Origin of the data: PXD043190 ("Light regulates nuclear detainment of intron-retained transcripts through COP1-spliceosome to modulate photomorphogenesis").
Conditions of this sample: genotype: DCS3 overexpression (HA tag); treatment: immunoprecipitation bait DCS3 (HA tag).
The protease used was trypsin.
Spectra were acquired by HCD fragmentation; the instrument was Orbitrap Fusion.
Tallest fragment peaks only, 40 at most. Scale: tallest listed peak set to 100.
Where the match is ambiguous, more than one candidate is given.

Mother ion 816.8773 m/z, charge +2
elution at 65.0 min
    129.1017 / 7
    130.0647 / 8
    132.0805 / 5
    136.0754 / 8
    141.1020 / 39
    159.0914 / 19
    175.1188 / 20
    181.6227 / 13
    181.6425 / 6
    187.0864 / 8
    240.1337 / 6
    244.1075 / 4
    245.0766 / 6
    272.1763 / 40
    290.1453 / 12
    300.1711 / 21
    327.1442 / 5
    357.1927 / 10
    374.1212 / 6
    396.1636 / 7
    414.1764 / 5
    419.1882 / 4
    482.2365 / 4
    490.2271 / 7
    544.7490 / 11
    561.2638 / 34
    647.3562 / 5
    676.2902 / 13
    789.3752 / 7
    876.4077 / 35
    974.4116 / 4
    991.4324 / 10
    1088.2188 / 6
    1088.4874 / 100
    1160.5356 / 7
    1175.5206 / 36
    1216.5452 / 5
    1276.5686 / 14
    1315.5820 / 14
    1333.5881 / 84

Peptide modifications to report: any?
No modification to report.

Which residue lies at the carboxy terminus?
Arginine, written R.

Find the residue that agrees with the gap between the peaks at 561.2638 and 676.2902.
The distance between the peaks is 115.0264, which fits the residue mass of aspartate (D), 115.0269.

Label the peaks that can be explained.
159.09 [immonium W], 175.12 [y1], 244.11 [int(WG)], 245.08 [int(ED)], 272.18 [a2], 290.15 [y2], 300.17 [b2], 357.19 [b3], 419.19 [y3], 490.23 [y4], 544.75 [y10++], 561.26 [y5], 676.29 [y6], 789.38 [y7], 876.41 [y8], 974.41 [y9-NH3], 991.43 [y9], 1088.49 [y10], 1175.52 [y11], 1276.57 [y12], 1315.58 [y13-H2O], 1333.59 [y13]

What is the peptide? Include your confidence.
IWGTSPDSIDAAEDR
Confidence: near certain

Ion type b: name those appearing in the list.
b2 and b3.